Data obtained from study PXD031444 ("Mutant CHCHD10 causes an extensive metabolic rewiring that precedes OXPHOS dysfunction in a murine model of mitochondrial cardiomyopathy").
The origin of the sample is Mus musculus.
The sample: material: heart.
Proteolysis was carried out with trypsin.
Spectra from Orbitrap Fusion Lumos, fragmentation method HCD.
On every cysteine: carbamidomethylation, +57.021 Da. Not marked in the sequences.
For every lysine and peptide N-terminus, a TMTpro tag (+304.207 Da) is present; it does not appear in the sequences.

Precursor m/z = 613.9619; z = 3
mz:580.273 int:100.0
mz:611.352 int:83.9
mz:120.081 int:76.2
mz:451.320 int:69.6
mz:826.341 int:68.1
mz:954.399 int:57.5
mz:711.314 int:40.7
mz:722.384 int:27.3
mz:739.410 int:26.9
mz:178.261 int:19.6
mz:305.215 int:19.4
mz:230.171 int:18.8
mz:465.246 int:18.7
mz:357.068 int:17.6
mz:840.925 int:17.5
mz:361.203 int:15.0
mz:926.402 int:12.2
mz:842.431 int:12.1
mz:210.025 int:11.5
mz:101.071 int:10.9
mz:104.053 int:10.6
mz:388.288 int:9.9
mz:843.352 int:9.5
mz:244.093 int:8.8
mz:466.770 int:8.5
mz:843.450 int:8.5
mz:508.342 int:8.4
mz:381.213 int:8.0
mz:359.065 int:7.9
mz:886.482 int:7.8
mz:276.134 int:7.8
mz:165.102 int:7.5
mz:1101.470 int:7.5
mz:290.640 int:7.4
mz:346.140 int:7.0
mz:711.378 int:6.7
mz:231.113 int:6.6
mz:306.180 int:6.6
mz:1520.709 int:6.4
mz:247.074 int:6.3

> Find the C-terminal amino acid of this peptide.
That is lysine (K).

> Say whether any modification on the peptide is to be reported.
Modifications to report: none.

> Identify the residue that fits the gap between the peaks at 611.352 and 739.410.
Observed difference: 128.058. Matching residue: glutamine (Q). Residue mass: 128.059.

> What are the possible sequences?
CDMDQFQCK (confidence 99%)

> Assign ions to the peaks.
immonium Q = 101.071, immonium M = 104.053, immonium F = 120.081, int. DQ = 244.093, int. DM = 247.074, int. QF = 276.134, whole tag = 305.215, y2(2+) = 306.180, y1 = 451.320, b1 = 465.246, b2 = 580.273, y2 = 611.352, b3 = 711.314, y3-NH3 = 722.384, y3 = 739.410, b4 = 826.341, y4 = 886.482, a5 = 926.402, b5 = 954.399, b6 = 1101.470

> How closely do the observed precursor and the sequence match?
Against the calculated m/z of 613.9610, the error is +1.5 ppm.

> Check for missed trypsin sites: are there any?
Missed sites: 0.